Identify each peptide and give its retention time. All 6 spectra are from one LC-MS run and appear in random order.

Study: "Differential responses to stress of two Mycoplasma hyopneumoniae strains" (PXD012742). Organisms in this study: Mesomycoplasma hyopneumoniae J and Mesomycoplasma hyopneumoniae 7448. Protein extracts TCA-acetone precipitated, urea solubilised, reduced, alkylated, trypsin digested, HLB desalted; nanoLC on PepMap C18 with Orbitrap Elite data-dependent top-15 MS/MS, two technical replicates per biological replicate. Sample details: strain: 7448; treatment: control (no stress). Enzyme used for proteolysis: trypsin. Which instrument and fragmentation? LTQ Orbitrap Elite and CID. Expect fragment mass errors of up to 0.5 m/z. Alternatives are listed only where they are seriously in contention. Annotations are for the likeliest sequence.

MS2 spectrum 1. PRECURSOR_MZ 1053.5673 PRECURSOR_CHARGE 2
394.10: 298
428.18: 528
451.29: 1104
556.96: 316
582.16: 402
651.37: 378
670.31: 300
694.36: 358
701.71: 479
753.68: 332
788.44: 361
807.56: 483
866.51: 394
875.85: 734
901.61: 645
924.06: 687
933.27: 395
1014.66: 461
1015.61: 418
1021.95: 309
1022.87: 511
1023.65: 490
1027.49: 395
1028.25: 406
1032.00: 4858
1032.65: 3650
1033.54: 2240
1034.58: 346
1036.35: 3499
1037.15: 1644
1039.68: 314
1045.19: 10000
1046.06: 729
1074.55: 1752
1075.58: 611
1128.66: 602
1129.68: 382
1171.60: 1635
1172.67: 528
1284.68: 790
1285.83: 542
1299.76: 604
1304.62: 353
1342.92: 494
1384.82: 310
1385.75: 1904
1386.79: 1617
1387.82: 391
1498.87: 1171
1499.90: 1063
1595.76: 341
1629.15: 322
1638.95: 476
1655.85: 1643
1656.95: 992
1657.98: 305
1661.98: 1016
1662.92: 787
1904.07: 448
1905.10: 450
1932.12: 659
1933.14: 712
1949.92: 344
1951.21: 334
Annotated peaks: 451.29 -> y3; 694.36 -> y5; 807.56 -> y6; 1032.65 -> y8; 651.37 -> y10++; 428.18 -> b4; 1074.55 -> b9; 1171.60 -> b10; 1299.76 -> b11; 1655.85 -> b14; 1932.12 -> b16; 1014.66 -> y8-H2O; 1284.68 -> y10-NH3; 1385.75 -> y11-NH3; 1498.87 -> y12-NH3; 1661.98 -> y13-NH3; 866.51 -> y14-H2O++; 788.44 -> b7-NH3; 1638.95 -> b14-NH3; 1904.07 -> a16; 1033.54 -> y8 M+1; 1075.58 -> b9 M+1; 1172.67 -> b10 M+1; 1285.83 -> y10-NH3 M+1; 1386.79 -> y11-NH3 M+1; 1499.90 -> y12-NH3 M+1; 1656.95 -> b14 M+1; 1662.92 -> y13-NH3 M+1; 1933.14 -> b16 M+1
Candidates: {"NQNAYLTIRPQINEYLR": 0.99}
Retention time: 34.1 min

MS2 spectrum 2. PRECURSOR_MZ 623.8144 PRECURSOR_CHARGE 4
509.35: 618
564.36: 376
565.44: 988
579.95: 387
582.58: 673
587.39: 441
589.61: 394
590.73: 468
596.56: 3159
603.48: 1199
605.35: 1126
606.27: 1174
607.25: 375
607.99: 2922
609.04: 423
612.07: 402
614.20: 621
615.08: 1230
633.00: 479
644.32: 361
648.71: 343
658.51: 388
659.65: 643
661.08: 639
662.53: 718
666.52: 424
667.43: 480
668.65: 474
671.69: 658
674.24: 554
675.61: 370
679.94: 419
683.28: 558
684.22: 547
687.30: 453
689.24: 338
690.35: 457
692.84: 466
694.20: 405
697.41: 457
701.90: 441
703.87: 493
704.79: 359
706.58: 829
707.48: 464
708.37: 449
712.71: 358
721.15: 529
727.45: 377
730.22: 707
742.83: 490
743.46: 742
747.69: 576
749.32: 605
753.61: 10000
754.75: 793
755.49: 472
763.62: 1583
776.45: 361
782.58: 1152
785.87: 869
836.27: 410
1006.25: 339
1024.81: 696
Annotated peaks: 706.58 -> y12++; 763.62 -> y13++; 753.61 -> y19+++; 782.58 -> y20+++; 615.08 -> b10++; 606.27 -> b10-H2O++ or b10-NH3++
Candidates: {"M(ox)SPLFDFLNFSTSKNEKLETK": 0.99}
Retention time: 41.4 min

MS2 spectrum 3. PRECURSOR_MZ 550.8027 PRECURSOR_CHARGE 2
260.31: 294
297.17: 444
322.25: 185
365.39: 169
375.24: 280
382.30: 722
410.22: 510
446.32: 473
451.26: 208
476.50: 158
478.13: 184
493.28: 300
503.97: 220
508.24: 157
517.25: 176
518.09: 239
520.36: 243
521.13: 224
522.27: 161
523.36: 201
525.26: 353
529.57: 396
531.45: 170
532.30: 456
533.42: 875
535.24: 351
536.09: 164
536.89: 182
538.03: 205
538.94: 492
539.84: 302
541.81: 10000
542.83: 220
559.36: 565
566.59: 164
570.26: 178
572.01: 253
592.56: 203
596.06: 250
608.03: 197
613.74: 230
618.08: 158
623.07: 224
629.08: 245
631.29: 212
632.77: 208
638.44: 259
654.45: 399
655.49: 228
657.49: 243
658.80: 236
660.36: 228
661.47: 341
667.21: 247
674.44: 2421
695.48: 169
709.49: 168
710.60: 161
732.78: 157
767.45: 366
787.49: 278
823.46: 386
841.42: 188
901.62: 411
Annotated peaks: 260.31 -> y2; 375.24 -> y3; 446.32 -> y4; 559.36 -> y5; 674.44 -> y6; 787.49 -> y7; 901.62 -> y8; 841.42 -> b8; 297.17 -> b3-NH3; 410.22 -> b4-NH3; 525.26 -> b5-NH3; 638.44 -> b6-NH3; 823.46 -> b8-H2O; 541.81 -> p-H2O++
Candidates: {"QANIDLADLK": 0.99}
Retention time: 22.9 min

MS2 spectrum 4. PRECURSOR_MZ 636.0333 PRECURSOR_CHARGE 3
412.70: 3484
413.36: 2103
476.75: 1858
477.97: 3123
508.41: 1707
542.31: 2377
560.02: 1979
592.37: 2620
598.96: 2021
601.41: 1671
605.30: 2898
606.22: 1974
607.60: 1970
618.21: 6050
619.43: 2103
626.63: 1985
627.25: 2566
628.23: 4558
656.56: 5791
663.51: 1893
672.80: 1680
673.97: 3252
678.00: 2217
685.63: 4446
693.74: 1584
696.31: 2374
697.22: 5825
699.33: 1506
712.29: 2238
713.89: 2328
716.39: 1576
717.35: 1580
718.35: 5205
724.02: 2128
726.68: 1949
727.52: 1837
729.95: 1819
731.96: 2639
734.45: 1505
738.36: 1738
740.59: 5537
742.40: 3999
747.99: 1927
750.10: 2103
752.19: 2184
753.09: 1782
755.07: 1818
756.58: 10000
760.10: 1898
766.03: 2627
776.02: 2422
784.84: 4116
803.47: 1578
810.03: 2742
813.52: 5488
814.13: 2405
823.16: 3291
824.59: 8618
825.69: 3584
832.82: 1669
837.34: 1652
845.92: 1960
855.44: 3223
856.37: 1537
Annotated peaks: 628.23 -> y5; 824.59 -> y7; 697.22 -> y12++; 740.59 -> y13++; 776.02 -> y14++; 832.82 -> y15++; 855.44 -> b8; 477.97 -> b9++; 810.03 -> b15++; 825.69 -> y7 M+1; 856.37 -> b8 M+1
Candidates: {"EILASPDEVQPVINILR": 0.99}
Retention time: 47.9 min

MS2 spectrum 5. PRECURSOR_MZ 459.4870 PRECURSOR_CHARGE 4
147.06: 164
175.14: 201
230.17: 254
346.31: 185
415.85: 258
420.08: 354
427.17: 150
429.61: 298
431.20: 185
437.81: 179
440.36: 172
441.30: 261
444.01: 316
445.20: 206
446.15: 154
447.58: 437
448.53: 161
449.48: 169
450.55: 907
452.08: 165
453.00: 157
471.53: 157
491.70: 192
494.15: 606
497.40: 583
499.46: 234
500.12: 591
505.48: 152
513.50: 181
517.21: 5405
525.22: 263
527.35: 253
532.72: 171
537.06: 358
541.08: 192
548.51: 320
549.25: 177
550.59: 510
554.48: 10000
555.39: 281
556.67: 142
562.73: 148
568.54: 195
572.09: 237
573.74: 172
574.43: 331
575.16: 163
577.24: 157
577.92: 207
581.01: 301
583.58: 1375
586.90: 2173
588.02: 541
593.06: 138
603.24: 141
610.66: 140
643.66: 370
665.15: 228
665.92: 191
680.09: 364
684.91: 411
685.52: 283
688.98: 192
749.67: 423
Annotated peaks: 574.43 -> y5; 684.91 -> y11++; 554.48 -> y13+++; 583.58 -> y14+++; 175.14 -> b2; 441.30 -> y4-H2O
Candidates: {"SSYENYKLEFDLAKK": 0.99}
Retention time: 23.6 min

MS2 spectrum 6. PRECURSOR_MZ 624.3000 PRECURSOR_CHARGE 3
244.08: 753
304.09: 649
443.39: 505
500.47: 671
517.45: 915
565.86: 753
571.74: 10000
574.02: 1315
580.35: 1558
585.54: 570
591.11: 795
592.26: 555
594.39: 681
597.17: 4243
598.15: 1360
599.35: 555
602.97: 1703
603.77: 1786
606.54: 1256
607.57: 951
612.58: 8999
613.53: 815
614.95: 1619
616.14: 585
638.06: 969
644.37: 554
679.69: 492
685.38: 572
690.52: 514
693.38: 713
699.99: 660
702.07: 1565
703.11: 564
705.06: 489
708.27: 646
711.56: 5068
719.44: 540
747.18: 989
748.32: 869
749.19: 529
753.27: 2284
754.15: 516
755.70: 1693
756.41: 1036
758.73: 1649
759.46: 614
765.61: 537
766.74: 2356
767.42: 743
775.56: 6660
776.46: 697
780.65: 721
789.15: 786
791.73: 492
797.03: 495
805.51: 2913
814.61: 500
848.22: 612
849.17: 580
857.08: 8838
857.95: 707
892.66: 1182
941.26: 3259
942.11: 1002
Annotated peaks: 244.08 -> y2; 585.54 -> y5; 443.39 -> y7++; 500.47 -> y8++; 574.02 -> y9++; 638.06 -> y10++; 711.56 -> y11++; 775.56 -> y12++; 517.45 -> y12+++; 857.08 -> y13++; 571.74 -> y13+++; 597.17 -> b5; 814.61 -> b13++; 304.09 -> b3-H2O; 580.35 -> b5-NH3; 805.51 -> b13-H2O++; 598.15 -> b5 M+1
Candidates: {"GTYQM(ox)QFNHYEIVPK": 0.99}
Retention time: 21.6 min